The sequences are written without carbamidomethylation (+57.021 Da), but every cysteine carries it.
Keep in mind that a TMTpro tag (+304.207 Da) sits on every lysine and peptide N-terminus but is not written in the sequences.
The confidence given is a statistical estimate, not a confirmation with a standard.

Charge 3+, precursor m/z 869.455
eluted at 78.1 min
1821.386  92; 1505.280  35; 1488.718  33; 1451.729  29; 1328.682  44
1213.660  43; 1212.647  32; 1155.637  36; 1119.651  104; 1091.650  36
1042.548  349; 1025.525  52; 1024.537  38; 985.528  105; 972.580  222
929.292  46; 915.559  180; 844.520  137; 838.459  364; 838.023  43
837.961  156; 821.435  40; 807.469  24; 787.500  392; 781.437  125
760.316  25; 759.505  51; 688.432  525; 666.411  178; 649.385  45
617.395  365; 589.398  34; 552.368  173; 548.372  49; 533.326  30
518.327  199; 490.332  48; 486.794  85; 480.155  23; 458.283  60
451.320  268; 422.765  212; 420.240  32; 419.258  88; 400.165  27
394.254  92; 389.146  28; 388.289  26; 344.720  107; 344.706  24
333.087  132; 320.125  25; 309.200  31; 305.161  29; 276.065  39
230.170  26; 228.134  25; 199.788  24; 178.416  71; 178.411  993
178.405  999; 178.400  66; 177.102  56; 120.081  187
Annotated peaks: {"451.320": "y1", "552.368": "y2", "666.411": "y3", "781.437": "y4", "838.459": "y5", "985.528": "y6", "1042.548": "y7", "1155.637": "y8", "1212.647": "y9", "419.258": "b1", "518.327": "b2", "617.395": "b3", "688.432": "b4", "787.500": "b5", "844.520": "b6", "915.559": "b7", "972.580": "b8", "1119.651": "b9", "1451.729": "b12", "649.385": "y3-NH3", "821.435": "y5-NH3", "1024.537": "y7-H2O", "1025.525": "y7-NH3", "490.332": "a2", "589.398": "a3", "759.505": "a5", "1091.650": "a9", "228.134": "internal AVG", "276.065": "internal CD", "320.125": "internal FGD", "333.087": "internal CDG", "480.155": "internal GFCD", "120.081": "F immonium", "1213.660": "y9 iso1"}
Likeliest peptide: NVVAVGAGFCDGLGFGDNTK
Confidence in the match: confident
PTMs: only the fixed ones
Molecular formula: C102[13C]14H182N26[15N]4O35S
Theoretical neutral mass: 2605.3456 Da
Source protein: Glycerol-3-phosphate dehydrogenase [NAD(+)], cytoplasmic (GPD1, P21695)
Protein positions: 205-224

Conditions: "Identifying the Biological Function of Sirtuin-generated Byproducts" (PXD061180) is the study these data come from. organism=Homo sapiens. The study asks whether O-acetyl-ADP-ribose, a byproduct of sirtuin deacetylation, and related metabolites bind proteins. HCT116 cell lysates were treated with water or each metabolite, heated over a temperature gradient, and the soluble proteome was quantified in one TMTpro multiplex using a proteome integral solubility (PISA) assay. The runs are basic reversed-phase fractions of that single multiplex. Sample details: strain: HCT116; material: cell lysate; extract: soluble fraction after 48-58 °C heat gradient; multiplexed treatments: water control, O-acetyl-ADP-ribose, ADP-ribose, nicotinamide, NAD, AMP (1 mM each). Protease for the digest: trypsin. The peptide ions were fragmented by HCD; the mass spectrometer was Orbitrap Fusion Lumos.